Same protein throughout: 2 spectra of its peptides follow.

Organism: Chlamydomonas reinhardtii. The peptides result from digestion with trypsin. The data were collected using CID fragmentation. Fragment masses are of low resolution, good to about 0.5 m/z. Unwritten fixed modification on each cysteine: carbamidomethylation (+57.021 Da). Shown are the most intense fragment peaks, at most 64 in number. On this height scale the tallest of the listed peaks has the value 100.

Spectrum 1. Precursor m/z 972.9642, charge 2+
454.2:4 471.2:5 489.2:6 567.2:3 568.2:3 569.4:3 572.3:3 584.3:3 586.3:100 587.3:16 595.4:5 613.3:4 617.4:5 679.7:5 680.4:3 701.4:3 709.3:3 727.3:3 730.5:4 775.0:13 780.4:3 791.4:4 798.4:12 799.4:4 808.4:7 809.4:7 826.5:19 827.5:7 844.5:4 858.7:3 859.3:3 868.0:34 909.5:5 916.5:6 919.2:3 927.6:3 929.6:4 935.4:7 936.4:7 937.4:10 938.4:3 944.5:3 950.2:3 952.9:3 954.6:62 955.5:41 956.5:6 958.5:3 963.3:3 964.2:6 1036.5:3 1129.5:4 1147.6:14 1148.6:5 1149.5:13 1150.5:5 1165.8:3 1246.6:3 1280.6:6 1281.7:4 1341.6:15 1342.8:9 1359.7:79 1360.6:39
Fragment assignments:
mz,ion
454.2,b5
471.2,y4-18
489.2,y4
586.3,y5
587.3,y5 13C
701.4,y6
775.0,y14^2
780.4,y7-18
798.4,y7
799.4,y7 13C
868.0,y16^2
909.5,b9
916.5,y17^2
935.4,y8
1036.5,y9
1129.5,b11-18
1147.6,b11
1148.6,b11 13C
1280.6,y11
1281.7,y11 13C
1341.6,b13-18
1342.8,b13-18 13C
1359.7,b13
1360.6,b13 13C
Proposed peptide: LPGEGPNPFTHPDPGQER [very high, 99%]

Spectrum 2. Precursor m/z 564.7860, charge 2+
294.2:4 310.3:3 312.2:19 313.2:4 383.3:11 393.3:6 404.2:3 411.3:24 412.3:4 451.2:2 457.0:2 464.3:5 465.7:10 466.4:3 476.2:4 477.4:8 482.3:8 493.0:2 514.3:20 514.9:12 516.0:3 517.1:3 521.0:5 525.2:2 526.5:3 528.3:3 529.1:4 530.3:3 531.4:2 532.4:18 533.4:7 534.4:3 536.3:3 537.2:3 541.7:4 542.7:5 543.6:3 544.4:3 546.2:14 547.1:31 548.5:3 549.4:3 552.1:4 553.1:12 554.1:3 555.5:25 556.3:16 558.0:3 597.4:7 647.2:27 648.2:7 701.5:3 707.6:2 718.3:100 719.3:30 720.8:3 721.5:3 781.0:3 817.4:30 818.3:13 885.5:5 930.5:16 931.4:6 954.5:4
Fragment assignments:
mz,ion
294.2,b3-18
312.2,b3
383.3,a4
393.3,b4-18
404.2,y3
411.3,b4
412.3,b4 13C
464.3,b5-18
465.7,y8^2
482.3,b5
514.3,y4-18 or y9^2
532.4,y4
533.4,y4 13C
597.4,b6
647.2,y5
648.2,y5 13C
718.3,y6
719.3,y6 13C
817.4,y7
818.3,y7 13C
930.5,y8
931.4,y8 13C
954.5,b9
Proposed peptide: TPLVADQNDR [very high, 99%]

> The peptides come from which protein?
Copper-containing nitrite reductase (CHLRE_08g360550v5, A0A2K3DGH0).

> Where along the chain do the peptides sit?
LPGEGPNPFTHPDPGQER (226-243), TPLVADQNDR (448-457).

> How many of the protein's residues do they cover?
Together they cover 28 out of 568 residues (5%).